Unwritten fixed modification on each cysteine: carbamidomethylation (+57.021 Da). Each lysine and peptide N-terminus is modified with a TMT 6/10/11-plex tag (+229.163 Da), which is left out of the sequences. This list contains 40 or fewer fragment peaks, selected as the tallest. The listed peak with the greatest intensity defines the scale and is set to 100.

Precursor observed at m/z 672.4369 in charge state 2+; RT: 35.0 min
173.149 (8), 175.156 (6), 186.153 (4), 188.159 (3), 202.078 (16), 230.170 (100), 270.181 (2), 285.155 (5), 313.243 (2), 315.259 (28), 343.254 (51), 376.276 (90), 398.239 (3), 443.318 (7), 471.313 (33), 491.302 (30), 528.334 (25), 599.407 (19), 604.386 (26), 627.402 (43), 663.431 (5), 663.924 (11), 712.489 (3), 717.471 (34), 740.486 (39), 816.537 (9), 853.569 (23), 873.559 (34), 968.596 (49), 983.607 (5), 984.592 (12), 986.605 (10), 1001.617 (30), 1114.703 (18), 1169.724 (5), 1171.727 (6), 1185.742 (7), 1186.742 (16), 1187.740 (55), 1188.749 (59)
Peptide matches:
1. LQGVLIDK (confident, 99%)
Modifications: only the fixed ones
Formula: C56[13C]8H112N12[15N]2O16
Calculated monoisotopic mass: 1342.8590 Da
Mass error: +0.2 ppm
Cleavages seen: 7 of 7
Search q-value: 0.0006
Observed mass: 1342.859 Da
Order not shown by the fragments: none
Ions assigned: 230.170 (cleaved tag), 270.181 (internal-GVL), 285.155 (internal-QGV), 315.259 (a1+), 343.254 (b1+), 376.276 (y1+), 398.239 (internal-QGVL), 443.318 (a2+), 471.313 (b2+), 491.302 (y2+), 528.334 (b3+), 599.407 (a4+), 604.386 (y3+), 627.402 (b4+), 663.431 (p-H2O++), 663.924 (p-NH3++), 712.489 (a5+), 717.471 (y4+), 740.486 (b5+), 816.537 (y5+), 853.569 (b6+), 873.559 (y6+), 968.596 (b7+), 983.607 (y7-H2O+), 984.592 (y7-NH3+), 1001.617 (y7+)

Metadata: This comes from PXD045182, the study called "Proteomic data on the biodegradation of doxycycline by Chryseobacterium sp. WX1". Derived from Chryseobacterium sp. P567. Conditions of this sample: strain: WX1; material: cells; time: 24 h; medium: doxycycline degradation medium. enzyme=trypsin. Data were collected with HCD fragmentation on Orbitrap Exploris 480.